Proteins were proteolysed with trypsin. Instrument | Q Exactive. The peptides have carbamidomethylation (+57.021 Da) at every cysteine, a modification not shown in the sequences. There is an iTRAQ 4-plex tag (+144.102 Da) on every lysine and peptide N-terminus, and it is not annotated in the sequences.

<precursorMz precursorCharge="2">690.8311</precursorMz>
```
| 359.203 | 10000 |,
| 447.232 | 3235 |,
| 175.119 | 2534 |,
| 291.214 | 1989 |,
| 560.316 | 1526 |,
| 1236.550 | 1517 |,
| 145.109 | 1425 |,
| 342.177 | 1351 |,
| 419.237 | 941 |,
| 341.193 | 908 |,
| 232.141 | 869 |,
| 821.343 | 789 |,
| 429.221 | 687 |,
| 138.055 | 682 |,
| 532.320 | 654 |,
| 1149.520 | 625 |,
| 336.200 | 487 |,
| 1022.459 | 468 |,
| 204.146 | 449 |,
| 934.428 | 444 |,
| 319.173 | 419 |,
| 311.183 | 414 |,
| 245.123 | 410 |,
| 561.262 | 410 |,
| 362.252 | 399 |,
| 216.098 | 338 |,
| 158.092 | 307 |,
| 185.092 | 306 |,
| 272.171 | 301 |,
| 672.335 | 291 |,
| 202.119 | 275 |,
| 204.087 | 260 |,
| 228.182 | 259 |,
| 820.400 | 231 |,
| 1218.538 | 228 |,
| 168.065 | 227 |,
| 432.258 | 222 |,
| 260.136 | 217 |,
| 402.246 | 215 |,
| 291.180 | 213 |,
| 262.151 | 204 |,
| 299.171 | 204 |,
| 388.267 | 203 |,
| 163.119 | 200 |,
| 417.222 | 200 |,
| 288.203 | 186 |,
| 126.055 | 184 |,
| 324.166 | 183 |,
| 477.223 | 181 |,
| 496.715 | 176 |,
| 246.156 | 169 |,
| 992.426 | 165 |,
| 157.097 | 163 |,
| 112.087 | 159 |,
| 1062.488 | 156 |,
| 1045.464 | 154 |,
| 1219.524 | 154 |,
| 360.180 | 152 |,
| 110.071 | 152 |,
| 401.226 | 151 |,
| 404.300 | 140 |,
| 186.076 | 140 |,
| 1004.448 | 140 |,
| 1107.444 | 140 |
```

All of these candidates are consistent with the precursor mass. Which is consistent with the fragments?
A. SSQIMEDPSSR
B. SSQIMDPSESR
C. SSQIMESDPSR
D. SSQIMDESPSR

Answer: C (SSQIMESDPSR). Matching the b and y ions to the spectrum gives 12 for A, 10 for B, 14 for C and 12 for D.

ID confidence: firm
Interpreted peaks: 359.203 -> y3, 447.232 -> b3, 175.119 -> y1, 560.316 -> b4, 145.109 -> cleaved tag, 342.177 -> y3-NH3, 419.237 -> a3, 341.193 -> y3-H2O, 232.141 -> b1, 821.343 -> y7, 429.221 -> b3-H2O, 532.320 -> a4, 1149.520 -> y10, 1022.459 -> b8, 204.146 -> a1, 934.428 -> y8, 319.173 -> b2, 245.123 -> y2-NH3, 561.262 -> y5, 216.098 -> internal SQ, 158.092 -> y1-NH3, 185.092 -> internal PS, 820.400 -> b6, 291.180 -> a2, 262.151 -> y2, 157.097 -> internal PS-CO, 112.087 -> imm(R-NH3), 1062.488 -> y9, 1045.464 -> y9-NH3, 1004.448 -> b8-H2O